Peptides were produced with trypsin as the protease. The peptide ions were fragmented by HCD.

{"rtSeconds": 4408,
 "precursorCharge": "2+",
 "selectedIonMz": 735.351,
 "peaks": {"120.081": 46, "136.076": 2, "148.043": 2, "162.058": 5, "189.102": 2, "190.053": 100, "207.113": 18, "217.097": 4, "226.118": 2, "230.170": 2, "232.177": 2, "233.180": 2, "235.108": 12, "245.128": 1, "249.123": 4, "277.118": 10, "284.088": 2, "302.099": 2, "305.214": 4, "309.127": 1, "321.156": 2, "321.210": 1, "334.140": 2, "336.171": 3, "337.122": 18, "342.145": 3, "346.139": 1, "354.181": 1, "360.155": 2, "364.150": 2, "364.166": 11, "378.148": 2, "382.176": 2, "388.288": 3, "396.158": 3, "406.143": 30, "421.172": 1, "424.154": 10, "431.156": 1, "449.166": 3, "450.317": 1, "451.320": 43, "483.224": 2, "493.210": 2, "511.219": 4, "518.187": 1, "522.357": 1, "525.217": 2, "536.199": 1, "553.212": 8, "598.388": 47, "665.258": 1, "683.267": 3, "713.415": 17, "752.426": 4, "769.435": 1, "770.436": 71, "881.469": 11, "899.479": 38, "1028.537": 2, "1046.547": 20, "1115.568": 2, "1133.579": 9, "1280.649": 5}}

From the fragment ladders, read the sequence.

For the precursor at m/z 735.351 in charge state 2+, the neutral mass is 1468.687 Da.

y ladder, starting at 19.018 for water plus a proton, read from the C-terminus:
y1 451.320: +432.302 = K(+304.21)
y2 598.388: +147.068 = F
y3 713.415: +115.027 = D
y4 770.436: +57.021 = G
y5 899.479: +129.043 = E
y6 1046.547: +147.068 = F
y7 1133.579: +87.032 = S
y8 1280.649: +147.070 = F
Mass difference, last y ion to MH+: 189.05 = M(+15.99) with the terminal +42.01

The b ladder begins at 1.007 (a proton) and is read from the N-terminus:
b1 190.053: +189.046 = M(+15.99) with the terminal +42.01
b2 337.122: +147.069 = F
b3 424.154: +87.032 = S

Assigned peptide (ac)-M(ox)FSFEGDFK(tmtpro), theoretical mass 1468.687 Da.

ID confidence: very strong
Fragment matches:
120.081	immonium F
162.058	a(1)
190.053	b(1)
207.113	internal-FS-CO
217.097	internal-FS-H2O
235.108	internal-FS
249.123	internal-FE-CO
277.118	internal-FE
284.088	internal-EGD-H2O
302.099	internal-EGD
305.214	tag ion
309.127	a(2)
334.140	internal-FEG
337.122	b(2)
346.139	internal-SFE-H2O
360.155	b(3)-CH4SO
364.150	internal-SFE
364.166	internal-FSF-H2O
382.176	internal-FSF
396.158	a(3)
406.143	b(3)-H2O
421.172	internal-SFEG
424.154	b(3)
449.166	internal-FEGD
451.320	y(1)
511.219	internal-FSFE
553.212	b(4)-H2O
598.388	y(2)
713.415	y(3)
752.426	y(4)-H2O
770.436	y(4)
881.469	y(5)-H2O
899.479	y(5)
1028.537	y(6)-H2O
1046.547	y(6)
1115.568	y(7)-H2O
1133.579	y(7)
1280.649	y(8)